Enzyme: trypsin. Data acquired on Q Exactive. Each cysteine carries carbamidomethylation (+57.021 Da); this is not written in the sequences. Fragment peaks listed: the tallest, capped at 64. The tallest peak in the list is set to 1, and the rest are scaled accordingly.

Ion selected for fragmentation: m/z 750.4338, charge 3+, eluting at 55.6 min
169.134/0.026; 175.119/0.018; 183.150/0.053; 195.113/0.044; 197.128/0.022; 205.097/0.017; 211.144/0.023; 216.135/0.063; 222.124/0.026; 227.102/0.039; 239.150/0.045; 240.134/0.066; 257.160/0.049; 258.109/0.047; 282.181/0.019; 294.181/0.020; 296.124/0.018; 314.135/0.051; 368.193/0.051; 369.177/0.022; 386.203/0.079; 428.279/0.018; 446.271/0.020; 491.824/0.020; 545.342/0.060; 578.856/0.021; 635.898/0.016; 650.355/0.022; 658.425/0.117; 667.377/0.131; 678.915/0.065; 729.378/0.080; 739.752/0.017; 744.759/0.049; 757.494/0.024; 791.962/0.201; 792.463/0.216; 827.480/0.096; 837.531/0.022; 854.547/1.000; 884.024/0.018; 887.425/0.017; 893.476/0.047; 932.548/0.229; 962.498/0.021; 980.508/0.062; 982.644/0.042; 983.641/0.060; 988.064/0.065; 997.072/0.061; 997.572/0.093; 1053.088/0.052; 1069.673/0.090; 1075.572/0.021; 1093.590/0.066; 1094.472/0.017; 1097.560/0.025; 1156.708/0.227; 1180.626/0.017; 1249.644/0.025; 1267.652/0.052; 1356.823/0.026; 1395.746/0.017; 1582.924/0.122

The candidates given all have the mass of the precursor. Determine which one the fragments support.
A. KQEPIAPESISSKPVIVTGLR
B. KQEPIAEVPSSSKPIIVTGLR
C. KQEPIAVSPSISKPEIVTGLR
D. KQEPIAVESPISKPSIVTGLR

Answer A: KQEPIAPESISSKPVIVTGLR. Matched b and y ions per candidate: 28 for A, 13 for B, 13 for C and 13 for D.

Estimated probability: 99%
Ion assignments:
854.55	y8+
932.55	y18++
1156.71	y11+
792.46	y15++ iso1
791.96	y15++
667.38	b6+
1582.92	y15+
658.43	y6+
827.48	y16++
997.57	y19++ iso1
1069.67	y10+
386.20	b3+
240.13	b2-NH3+
1093.59	b10+
988.06	y19-H2O++
678.92	y13++
216.14	SK internal
980.51	b9+
997.07	y19++
545.34	y5+
183.15	PI-CO internal
1267.65	b12+
314.14	PES internal
368.19	b3-H2O+
257.16	b2+
744.76	p-NH3+++
258.11	QE internal
893.48	b8+
239.15	b2-H2O+
982.64	y9+
227.10	EP internal
169.13	PV-CO internal
1356.82	y13+
1249.64	b12-H2O+
757.49	y7+
211.14	PI internal
650.36	b6-NH3+
197.13	PV internal
369.18	b3-NH3+
1075.57	b10-H2O+
578.86	y11++
962.50	b9-H2O+
491.82	y9++
446.27	y4+
282.18	PIA internal
175.12	y1+
884.02	y17++
296.12	PES-H2O internal
1395.75	b13+
1180.63	b11+